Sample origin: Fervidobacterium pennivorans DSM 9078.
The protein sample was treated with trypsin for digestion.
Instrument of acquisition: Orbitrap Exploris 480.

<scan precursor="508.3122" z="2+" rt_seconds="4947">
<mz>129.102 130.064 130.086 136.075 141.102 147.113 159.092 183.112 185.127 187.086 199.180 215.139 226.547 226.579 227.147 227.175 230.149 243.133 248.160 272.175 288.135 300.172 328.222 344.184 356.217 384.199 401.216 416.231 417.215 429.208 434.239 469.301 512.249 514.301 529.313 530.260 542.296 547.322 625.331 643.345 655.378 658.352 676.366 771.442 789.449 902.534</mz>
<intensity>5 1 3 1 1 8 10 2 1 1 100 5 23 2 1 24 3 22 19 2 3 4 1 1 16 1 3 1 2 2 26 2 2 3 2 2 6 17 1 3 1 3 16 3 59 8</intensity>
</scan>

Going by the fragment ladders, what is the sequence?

The precursor ion (m/z 508.3122, charge 2+) has a neutral mass of 1014.610 Da.

y series from the C-terminal end, starting value H2O + H+ (19.018):
y1 147.113: +128.095 = K
y2 248.160: +101.047 = T
y3 434.239: +186.079 = W
y4 547.322: +113.083 = L/I
y5 676.366: +129.044 = E
y6 789.449: +113.083 = L/I
y7 902.534: +113.085 = L/I
Going from the last y ion to the whole peptide (MH+): 113.08 = L/I

b ladder as read from the N-terminus, with a proton (1.007) as the base:
b2 227.175: +226.168 = possibly L/I + L/I
b4 469.301: +242.126 = maybe E + L/I, or K + N; order not shown

The spectrum is assigned to LILEIWTK, calculated mass 1014.611 Da. The masses do not tell L from I, so that choice is not read from the ladders.

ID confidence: 0.99
Interpreted peaks:
mz,ion
129.102,y1-H2O
130.086,y1-NH3
147.113,y1
159.092,immonium W
199.180,a2
215.139,LE-CO internal
227.175,b2
230.149,y2-H2O
243.133,LE internal
248.160,y2
272.175,IW-CO internal
288.135,WT internal
300.172,IW internal
356.217,ILE internal
401.216,IWT internal
416.231,y3-H2O
417.215,y3-NH3
434.239,y3
469.301,b4
529.313,y4-H2O
530.260,EIWT internal
542.296,LEIW internal
547.322,y4
658.352,y5-H2O
676.366,y5
771.442,y6-H2O
789.449,y6
902.534,y7